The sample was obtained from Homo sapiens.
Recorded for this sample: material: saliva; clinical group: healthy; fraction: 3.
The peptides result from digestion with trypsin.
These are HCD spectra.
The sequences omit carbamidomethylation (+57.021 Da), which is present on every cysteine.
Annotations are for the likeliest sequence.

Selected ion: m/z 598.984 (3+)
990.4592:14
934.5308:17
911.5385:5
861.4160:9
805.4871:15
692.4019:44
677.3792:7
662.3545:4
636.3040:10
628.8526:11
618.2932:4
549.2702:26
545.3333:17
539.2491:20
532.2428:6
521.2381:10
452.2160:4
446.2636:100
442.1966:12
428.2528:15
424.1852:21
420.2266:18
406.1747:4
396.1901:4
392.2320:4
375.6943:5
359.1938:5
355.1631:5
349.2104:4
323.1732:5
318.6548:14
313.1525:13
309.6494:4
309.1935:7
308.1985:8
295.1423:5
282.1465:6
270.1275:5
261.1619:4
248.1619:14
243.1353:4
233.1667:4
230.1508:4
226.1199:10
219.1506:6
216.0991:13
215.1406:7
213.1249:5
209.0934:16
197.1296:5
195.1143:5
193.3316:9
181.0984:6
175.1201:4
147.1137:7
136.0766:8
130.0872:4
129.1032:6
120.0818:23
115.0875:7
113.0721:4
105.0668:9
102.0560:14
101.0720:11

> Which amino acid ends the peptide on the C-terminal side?
The residue is lysine (K).

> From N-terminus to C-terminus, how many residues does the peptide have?
16 residues in total.

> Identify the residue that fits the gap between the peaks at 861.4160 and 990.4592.
The difference is 129.0432, which corresponds to glutamate (E), residue mass 129.0426.

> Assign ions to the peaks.
147.1137 is y1 +K; 248.1619 is y2 +T; 349.2104 is y3 +T; 446.2636 is y4 +P; 545.3333 is y5 +V; 692.4019 is y6 +F; 805.4871 is y7 +I; 934.5308 is y8 +E; 628.8526 is y11^2 +PPQ; 677.3792 is y12^2 +P; 226.1199 is b2 +QP; 313.1525 is b3 +S; 442.1966 is b4 +Q(deam); 539.2491 is b5 +P; 636.3040 is b6 +P; 861.4160 is b8 +PQ; 990.4592 is b9 +E; 129.1032 is y1-H2O; 130.0872 is y1-NH3; 230.1508 is y2-H2O; 428.2528 is y4-H2O; 209.0934 is b2-NH3; 295.1423 is b3-H2O; 424.1852 is b4-H2O; 521.2381 is b5-H2O; 618.2932 is b6-H2O; 101.0720 is a1; 195.1143 is PP internal; 197.1296 is VP internal; 215.1406 is EI-CO internal; 233.1667 is IF-CO internal; 243.1353 is EI internal; 261.1619 is IF internal; 323.1732 is PPQ internal; 355.1631 is PQE internal; 420.2266 is PPPQ internal; 452.2160 is PPQE internal; 549.2702 is PPPQE internal; 662.3545 is PPPQEI internal; 102.0560 is imm E; 120.0818 is imm F

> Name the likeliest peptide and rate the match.
QPSQ(deam)PPPQEIFVPTTK
Match probability: 90%
Lower-ranked matches: PQSQ(deam)PPPQEIFVPTTK (confidence 10%)